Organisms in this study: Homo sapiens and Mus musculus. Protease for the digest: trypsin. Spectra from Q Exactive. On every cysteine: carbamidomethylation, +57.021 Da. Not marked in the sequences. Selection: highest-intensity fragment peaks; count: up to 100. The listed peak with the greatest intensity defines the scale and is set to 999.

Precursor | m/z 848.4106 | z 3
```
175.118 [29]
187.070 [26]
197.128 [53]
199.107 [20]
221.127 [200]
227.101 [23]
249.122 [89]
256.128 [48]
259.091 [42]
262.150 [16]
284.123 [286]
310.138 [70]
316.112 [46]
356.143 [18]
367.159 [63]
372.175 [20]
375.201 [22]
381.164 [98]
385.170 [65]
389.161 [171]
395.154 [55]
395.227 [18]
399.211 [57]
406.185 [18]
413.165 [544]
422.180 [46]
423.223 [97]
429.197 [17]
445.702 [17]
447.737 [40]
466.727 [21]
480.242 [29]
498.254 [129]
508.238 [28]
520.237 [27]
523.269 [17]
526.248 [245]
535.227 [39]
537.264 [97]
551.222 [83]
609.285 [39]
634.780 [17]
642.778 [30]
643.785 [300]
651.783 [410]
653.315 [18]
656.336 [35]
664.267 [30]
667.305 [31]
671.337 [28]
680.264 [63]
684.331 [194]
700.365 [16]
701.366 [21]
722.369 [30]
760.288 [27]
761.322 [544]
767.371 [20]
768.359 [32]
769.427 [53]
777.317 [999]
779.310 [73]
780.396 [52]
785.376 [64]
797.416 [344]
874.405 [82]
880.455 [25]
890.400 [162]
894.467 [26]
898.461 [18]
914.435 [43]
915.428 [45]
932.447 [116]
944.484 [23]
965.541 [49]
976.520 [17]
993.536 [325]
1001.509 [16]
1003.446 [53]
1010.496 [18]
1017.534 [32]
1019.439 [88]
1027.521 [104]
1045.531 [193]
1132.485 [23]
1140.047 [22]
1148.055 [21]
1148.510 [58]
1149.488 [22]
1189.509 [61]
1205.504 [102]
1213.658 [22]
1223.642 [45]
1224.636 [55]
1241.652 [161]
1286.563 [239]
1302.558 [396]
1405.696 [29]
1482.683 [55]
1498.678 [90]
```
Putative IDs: {"TFPPDLNFLPVPGEELPEECSR": 0.99}
Modifications: only the fixed ones; Chemical formula: C114H171N27O37S; Monoisotopic mass: 2542.2050 Da; Error: +2.0 ppm; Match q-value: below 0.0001; Protein's organism: Mus musculus; Residues whose order the peaks leave open: T1-F2, P3-L6, P10-V11, G13-E14
What each peak is:
175.118 y1
187.070 int(GE)
197.128 int(PV)
199.107 int(PE-CO)
221.127 a2
227.101 int(PE)
249.122 b2
259.091 int(EE)
262.150 y2
284.123 int(PGE)
310.138 int(PPD)
316.112 int(GEE)
356.143 int(PEE)
372.175 int(EEL)
375.201 int(LNF)
389.161 y6(2+)
413.165 int(PGEE)
422.180 y3
423.223 int(PPDL)
429.197 int(GEEL)
445.702 y7(2+)
480.242 int(PVPGE)
526.248 int(PGEEL)
537.264 int(PPDLN)
551.222 y4
609.285 int(PVPGEE)
642.778 y11-H2O(2+)
651.783 y11(2+)
671.337 b6
680.264 y5
684.331 int(PPDLNF)
700.365 int(PDLNFL)
760.288 y6-NH3
767.371 b7-H2O
768.359 b7-NH3
777.317 y6
785.376 b7
890.400 y7
914.435 b8-H2O
915.428 b8-NH3
932.447 b8
1017.534 a9
1019.439 y8
1027.521 b9-H2O
1045.531 b9
1148.055 y20(2+)
1205.504 y10
1213.658 a11
1223.642 b11-H2O
1224.636 b11-H2O iso1
1241.652 b11
1302.558 y11
1498.678 y13